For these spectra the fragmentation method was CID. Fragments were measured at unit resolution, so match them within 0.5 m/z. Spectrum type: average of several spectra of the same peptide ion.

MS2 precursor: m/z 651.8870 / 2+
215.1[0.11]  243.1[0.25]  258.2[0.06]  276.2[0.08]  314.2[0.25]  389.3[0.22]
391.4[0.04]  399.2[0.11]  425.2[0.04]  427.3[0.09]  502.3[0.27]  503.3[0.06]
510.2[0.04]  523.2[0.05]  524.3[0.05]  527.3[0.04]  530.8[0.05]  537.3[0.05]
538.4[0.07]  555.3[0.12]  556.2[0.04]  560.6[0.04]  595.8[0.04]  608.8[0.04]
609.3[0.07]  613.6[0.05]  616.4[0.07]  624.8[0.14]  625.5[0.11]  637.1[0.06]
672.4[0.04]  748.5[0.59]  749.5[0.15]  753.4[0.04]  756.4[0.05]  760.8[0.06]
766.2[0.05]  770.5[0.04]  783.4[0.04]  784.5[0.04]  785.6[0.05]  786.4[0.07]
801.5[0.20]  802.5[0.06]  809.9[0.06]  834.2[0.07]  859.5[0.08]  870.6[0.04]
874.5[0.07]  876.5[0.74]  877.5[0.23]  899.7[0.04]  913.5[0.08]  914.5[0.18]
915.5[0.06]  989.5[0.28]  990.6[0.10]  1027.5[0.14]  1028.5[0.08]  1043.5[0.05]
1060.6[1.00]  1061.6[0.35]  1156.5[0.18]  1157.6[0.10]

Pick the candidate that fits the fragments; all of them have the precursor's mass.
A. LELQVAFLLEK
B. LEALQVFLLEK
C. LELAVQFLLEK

B
Matched b and y ion counts: 11 for A, 17 for B and 13 for C.

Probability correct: 99%
Ions assigned:
215.1  a2+
243.1  b2+
258.2  y2-H2O+
276.2  y2+
314.2  b3+
389.3  y3+
399.2  a4+
427.3  b4+
502.3  y4+
503.3  y4+ isotope
527.3  a5+
530.8  y9++
537.3  b5-H2O+
538.4  b5-NH3+
555.3  b5+
556.2  b5+ isotope
748.5  y6+
749.5  y6+ isotope
783.4  b7-H2O+
801.5  b7+
802.5  b7+ isotope
859.5  y7-NH3+
876.5  y7+
877.5  y7+ isotope
914.5  b8+
915.5  b8+ isotope
989.5  y8+
990.6  y8+ isotope
1027.5  b9+
1028.5  b9+ isotope
1043.5  y9-NH3+
1060.6  y9+
1061.6  y9+ isotope
1156.5  b10+
1157.6  b10+ isotope